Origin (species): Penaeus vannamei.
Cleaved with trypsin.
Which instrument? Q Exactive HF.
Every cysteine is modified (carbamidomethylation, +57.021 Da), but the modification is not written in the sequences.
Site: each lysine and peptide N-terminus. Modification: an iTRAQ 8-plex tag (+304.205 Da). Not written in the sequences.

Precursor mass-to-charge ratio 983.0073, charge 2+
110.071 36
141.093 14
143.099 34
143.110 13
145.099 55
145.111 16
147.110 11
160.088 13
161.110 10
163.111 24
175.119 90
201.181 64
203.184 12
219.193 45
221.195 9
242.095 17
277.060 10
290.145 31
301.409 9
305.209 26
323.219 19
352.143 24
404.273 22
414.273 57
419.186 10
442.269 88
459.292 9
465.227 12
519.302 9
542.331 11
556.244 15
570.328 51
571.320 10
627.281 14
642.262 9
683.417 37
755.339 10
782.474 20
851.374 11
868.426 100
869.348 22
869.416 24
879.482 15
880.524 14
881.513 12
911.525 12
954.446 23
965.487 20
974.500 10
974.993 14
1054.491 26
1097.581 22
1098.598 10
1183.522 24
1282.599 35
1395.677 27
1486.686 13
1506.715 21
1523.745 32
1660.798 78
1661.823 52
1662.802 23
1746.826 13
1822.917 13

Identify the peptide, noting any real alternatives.
HQLVEADIQAHEDR 99%

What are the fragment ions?
110.071 [Imm-H] | 175.119 [y1] | 290.145 [y2] | 305.209 [whole tag] | 414.273 [a1] | 419.186 [y3] | 442.269 [b1] | 542.331 [a2] | 556.244 [y4] | 570.328 [b2] | 627.281 [y5] | 683.417 [b3] | 755.339 [y6] | 782.474 [b4] | 868.426 [y7] | 911.525 [b5] | 974.500 [prec-NH3^2] | 1054.491 [y9] | 1097.581 [b7] | 1183.522 [y10] | 1282.599 [y11] | 1395.677 [y12] | 1506.715 [y13-NH3] | 1523.745 [y13]

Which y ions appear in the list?
y1, y2, y3, y4, y5, y6, y7, y9, y10, y11, y12 and y13.

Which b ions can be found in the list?
b1, b2, b3, b4, b5 and b7.

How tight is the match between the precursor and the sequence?
The calculated m/z comes out at 983.0082, for an error of -0.9 ppm.

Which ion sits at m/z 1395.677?
m/z 1395.677 is assigned as y12, that is, the last 12 residues (LVEADIQAHEDR), charge 1+.